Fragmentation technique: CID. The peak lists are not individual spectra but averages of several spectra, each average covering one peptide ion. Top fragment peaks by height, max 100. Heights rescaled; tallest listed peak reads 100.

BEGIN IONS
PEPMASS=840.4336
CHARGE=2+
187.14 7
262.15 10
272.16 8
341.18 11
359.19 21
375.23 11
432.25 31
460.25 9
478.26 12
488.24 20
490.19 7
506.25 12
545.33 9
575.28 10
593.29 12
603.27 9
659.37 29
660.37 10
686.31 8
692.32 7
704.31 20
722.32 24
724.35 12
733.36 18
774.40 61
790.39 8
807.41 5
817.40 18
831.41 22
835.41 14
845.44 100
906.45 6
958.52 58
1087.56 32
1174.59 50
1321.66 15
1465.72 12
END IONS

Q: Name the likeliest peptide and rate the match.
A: TLGSFSELADNLGLSR
Posterior probability: 99%

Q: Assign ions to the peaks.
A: a2 (187.14); y2 (262.15); b3 (272.16); b4-H2O (341.18); b4 (359.19); y3 (375.23); y4 (432.25); a5 (478.26); b5-H2O (488.24); b5 (506.25); y5 (545.33); b6-H2O (575.28); b6 (593.29); y6 (659.37); y6 isotope (660.37); b7-H2O (704.31); b7 (722.32); y14-H2O++ (724.35); y14++ (733.36); y7 (774.40); a8 (807.41); b8-H2O (817.40); p-H2O++ (831.41); b8 (835.41); y8 (845.44); b9 (906.45); y9 (958.52); y10 (1087.56); y11 (1174.59); y12 (1321.66); y14 (1465.72)

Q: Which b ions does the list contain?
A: b3, b4, b5, b6, b7, b8 and b9.

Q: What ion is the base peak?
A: Peak at m/z 845.44, assigned y8: the last 8 residues (ADNLGLSR), charge 1+.

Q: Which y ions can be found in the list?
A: y2, y3, y4, y5, y6, y7, y8, y9, y10, y11, y12 and y14.